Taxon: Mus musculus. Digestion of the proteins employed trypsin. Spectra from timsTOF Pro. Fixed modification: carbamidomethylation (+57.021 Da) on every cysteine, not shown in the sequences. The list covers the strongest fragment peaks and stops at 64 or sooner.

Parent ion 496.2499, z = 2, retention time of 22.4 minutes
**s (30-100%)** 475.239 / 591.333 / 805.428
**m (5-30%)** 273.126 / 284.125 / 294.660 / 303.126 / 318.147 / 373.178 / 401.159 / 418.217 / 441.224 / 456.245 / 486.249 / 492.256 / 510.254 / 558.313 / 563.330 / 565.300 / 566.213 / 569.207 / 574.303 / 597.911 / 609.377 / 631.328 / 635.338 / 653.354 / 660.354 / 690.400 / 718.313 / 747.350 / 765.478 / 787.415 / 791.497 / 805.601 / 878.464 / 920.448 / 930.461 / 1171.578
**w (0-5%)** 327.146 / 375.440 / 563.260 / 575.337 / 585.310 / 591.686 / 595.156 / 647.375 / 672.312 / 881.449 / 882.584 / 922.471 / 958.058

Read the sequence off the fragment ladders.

Precursor at m/z 496.2499 and 2+, hence neutral mass 990.485 Da.

y-ion series, C-terminus onward, starting at 19.018 (water plus a proton):
y? 492.256: +473.238 = residues not identified by this step
y? 591.333: +99.077 = V
y? 690.400: +99.067 = V
y? 805.428: +115.028 = D
y? 920.448: +115.020 = D
Last y ion to whole peptide (MH+): 71.04 = A

Partial sequence: ADDVV<473.238>.

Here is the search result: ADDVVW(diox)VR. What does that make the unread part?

473.238 Da is W(diox)VR, whose residues add up to 473.239.
Its calculated mass is 990.477 Da, and the precursor gives 990.485.

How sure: 90%
Peak identities: 318.15 is internal VW(diox) | 475.24 is y3-NH3 | 492.26 is y3 | 574.30 is y4-NH3 | 591.33 is y4 | 690.40 is y5 | 718.31 is b6 | 787.42 is y6-H2O | 805.43 is y6 | 920.45 is y7